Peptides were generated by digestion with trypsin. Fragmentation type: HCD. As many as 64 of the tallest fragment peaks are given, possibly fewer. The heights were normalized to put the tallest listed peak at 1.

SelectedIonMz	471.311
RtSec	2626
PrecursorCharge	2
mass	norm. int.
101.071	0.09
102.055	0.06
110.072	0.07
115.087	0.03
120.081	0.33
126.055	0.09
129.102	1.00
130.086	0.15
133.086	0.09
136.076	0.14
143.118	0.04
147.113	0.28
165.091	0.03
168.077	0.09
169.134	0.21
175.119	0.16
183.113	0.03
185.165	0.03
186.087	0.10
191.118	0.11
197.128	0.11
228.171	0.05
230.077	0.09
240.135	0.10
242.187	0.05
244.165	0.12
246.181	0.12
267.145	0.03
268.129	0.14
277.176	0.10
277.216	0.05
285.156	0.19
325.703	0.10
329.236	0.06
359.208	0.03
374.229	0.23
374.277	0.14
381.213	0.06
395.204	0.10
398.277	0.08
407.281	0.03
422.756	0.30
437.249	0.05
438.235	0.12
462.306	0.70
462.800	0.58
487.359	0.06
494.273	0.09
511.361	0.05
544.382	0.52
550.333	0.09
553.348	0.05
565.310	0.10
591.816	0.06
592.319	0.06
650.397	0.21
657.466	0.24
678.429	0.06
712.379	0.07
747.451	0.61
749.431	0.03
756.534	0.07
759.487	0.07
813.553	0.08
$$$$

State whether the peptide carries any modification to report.
No, none.

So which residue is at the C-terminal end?
Lysine, K.

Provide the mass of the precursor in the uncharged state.
First m/z − 1.00728, then × 2: 940.607 Da.

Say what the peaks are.
147.11,y1
246.18,y2
374.28,y3
487.36,y4
544.38,y5
657.47,y6
329.24,y6^2
756.53,y7
813.55,y8
407.28,y8^2
186.09,b2
285.16,b3
129.10,y1-H2O
130.09,y1-NH3
228.17,y2-H2O
168.08,b2-H2O
267.15,b3-H2O
268.13,b3-NH3
381.21,b4-NH3
437.25,b5-H2O
438.24,b5-NH3
550.33,b6-H2O
678.43,b7-H2O
101.07,a1
462.31,parent-H2O^2
462.80,parent-NH3^2
242.19,internal IK
398.28,internal GIKV

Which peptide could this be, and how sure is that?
{"QGVLGIKVK": "near certain, 99%"}

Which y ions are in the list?
y1, y2, y3, y4, y5, y6, y7 and y8.

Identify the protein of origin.
Small ribosomal subunit protein uS3 (RPS3, P23396), residues 179 to 187.